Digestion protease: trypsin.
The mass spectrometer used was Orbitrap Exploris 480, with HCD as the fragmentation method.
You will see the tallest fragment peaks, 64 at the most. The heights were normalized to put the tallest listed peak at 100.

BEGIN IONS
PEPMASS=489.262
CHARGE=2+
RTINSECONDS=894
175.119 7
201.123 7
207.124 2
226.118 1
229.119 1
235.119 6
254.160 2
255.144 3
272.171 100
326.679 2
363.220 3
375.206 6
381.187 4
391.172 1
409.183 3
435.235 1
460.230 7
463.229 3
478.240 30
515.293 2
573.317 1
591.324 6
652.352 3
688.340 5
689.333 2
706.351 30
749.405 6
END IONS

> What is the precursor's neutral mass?
Evaluating 2 × (m/z − 1.00728) gives 976.509 Da.

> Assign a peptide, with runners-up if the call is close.
DLPHKDPR
Match confidence: confident, 99%
Alternatives: -

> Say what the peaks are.
175.119: y1, 201.123: a2, 207.124: internal PH-CO, 229.119: b2, 235.119: internal PH, 254.160: y2-H2O, 255.144: y2-NH3, 272.171: y2, 326.679: y5 2+, 375.206: y6 2+, 381.187: internal HKD, 435.235: a4, 463.229: b4, 478.240: internal PHKD, 515.293: y4, 573.317: b5-H2O, 591.324: b5, 652.352: y5, 688.340: b6-H2O, 706.351: b6, 749.405: y6